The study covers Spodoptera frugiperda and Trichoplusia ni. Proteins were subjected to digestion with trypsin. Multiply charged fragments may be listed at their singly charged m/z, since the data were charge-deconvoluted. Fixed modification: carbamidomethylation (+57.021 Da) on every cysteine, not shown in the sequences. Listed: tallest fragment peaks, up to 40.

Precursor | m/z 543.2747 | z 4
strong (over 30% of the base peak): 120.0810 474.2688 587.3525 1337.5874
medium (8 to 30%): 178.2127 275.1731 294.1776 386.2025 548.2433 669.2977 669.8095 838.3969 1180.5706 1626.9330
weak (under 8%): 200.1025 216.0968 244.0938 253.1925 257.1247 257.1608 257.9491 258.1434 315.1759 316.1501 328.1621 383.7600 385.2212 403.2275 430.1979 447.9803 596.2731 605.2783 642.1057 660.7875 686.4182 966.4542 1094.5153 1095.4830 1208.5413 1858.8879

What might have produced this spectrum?
NEQQSLEHELEFVLAQQK
Reliability: 0.99

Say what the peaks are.
y(5) = 587.3525; y(4) = 474.2688; b(11) = 1337.5874; F immonium = 120.0810; b(11)^2+ = 669.2977; b(9)^2+ = 548.2433; y(3)-NH3 = 386.2025; y(2) = 275.1731; y(5)^2+ = 294.1776; b(2) = 244.0938; y(3)-H2O = 385.2212; b(11)-NH3^2+ = 660.7875; y(3) = 403.2275; internal-AQ = 200.1025; b(10) = 1208.5413; a(2) = 216.0968; b(10)-NH3^2+ = 596.2731; y(2)-NH3 = 258.1434; internal-QQ = 257.1247; b(9) = 1095.4830; internal-AQQ = 328.1621; y(2)-H2O = 257.1608; y(6) = 686.4182

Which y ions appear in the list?
y2, y3, y4, y5 and y6.